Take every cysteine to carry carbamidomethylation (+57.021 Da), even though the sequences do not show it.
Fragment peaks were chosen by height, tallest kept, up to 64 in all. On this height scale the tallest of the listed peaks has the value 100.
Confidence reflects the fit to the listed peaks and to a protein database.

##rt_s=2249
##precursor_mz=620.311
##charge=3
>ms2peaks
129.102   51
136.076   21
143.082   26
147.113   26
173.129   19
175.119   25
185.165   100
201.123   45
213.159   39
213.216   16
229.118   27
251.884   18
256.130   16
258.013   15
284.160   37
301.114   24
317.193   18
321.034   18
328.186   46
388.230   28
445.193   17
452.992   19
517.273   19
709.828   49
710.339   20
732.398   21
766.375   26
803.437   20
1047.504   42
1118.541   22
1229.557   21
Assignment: VLDLGDQADEASKEAAAR
Certainty: 0.99
Other possibilities: n/a
Modifications: none
Calculated monoisotopic mass: 1857.9068 Da
Intensity explained: 65%
Bonds covered: 11 of 17
Observed mass: 1857.911 Da
Order taken from the database: V1-L2, G5-Q7, D9-E10, S12-K13
Ion assignments: 143.082: int. AA, 175.119: y1, 185.165: a2, 201.123: int. LD-CO, 213.159: b2, 229.118: int. LD, 301.114: int. GDQ, 317.193: y3, 328.186: b3, 388.230: y4, 517.273: y5, 709.828: y14^2, 732.398: y7, 766.375: y15^2, 803.437: y8, 1047.504: y10, 1118.541: y11

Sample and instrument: Digestion was done with trypsin. The peptide ions were fragmented by HCD; the mass spectrometer was Q Exactive.